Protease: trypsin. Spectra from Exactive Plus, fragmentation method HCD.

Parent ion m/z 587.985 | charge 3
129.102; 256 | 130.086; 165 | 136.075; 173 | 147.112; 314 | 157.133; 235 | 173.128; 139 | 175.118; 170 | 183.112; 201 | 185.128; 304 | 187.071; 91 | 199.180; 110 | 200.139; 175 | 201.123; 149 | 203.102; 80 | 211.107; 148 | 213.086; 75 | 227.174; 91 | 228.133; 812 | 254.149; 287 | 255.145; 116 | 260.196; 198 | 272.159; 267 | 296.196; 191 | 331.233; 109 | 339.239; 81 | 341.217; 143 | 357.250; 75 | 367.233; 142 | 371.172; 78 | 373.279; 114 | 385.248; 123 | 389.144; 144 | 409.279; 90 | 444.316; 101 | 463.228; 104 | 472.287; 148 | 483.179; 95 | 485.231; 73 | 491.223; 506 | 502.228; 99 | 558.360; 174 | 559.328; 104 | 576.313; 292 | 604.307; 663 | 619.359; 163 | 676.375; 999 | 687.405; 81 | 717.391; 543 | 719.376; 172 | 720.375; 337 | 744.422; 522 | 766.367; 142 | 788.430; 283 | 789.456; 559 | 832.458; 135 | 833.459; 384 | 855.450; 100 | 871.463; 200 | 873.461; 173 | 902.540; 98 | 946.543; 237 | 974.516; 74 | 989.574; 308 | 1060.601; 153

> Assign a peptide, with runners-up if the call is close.
[-17.0265]-QLEHILATEGENALLK, 0.99

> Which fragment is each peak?
y1-H2O+: 129.102
y1-NH3+: 130.086
y1+: 147.112
y2+: 260.196
y3+: 373.279
y4+: 444.316
a4+: 463.228
b4+: 491.223
y5+: 558.360
a5+: 576.313
b5+: 604.307
y6+: 687.405
b6+: 717.391
y7+: 744.422
b7+: 788.430
y8-H2O+: 855.450
b8-H2O+: 871.463
y8+: 873.461
y9+: 974.516
Probable co-eluting peptide: LNILC[+57.0215]DILAK [z=2] - b2+ 228.133, y3+ 331.233, b3+ 341.217, y6+ 719.376, y7+ 832.458